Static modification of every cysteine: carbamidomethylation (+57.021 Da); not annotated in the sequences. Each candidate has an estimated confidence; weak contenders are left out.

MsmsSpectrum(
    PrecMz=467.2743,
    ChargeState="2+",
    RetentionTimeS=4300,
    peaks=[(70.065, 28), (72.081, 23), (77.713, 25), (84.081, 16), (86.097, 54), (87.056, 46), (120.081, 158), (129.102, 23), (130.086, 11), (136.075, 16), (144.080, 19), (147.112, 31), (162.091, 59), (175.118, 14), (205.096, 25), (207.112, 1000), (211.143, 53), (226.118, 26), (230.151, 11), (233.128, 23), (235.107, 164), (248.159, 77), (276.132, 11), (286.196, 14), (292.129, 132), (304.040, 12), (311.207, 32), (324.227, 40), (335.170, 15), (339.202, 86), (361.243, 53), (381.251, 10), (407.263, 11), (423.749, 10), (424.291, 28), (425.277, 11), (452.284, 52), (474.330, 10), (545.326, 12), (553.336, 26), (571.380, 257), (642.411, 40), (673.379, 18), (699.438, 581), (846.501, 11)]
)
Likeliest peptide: SFGAPLITK
Confidence: confident
PTMs: none | Chemical formula: C44H72N10O12 | Calculated monoisotopic mass: 932.5331 Da | Share of listed intensity explained: 87% | Cleavages seen: 8 of 8 | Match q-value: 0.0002 | Source protein: Chaperonin GroEL (groL, A0A2T3H517) | Position in protein: 43-51
Fragment assignments: 70.065 immonium P | 84.081 immonium K-17 | 86.097 immonium L/I | 120.081 immonium F | 129.102 y1-18 | 130.086 y1-17 | 147.112 y1 | 205.096 internal-FG | 207.112 a2 | 211.143 internal-PL | 226.118 internal-GAP | 230.151 y2-18 | 235.107 b2 | 248.159 y2 | 276.132 internal-FGA | 286.196 y5^2+ | 292.129 b3 | 324.227 internal-PLI | 339.202 internal-GAPL | 361.243 y3 | 425.277 internal-PLIT | 474.330 y4 | 571.380 y5 | 642.411 y6 | 699.438 y7 | 846.501 y8

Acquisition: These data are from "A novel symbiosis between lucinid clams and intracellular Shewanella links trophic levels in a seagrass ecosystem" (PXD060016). The proteins had been digested by trypsin. Run on Q Exactive HF, fragmented with HCD.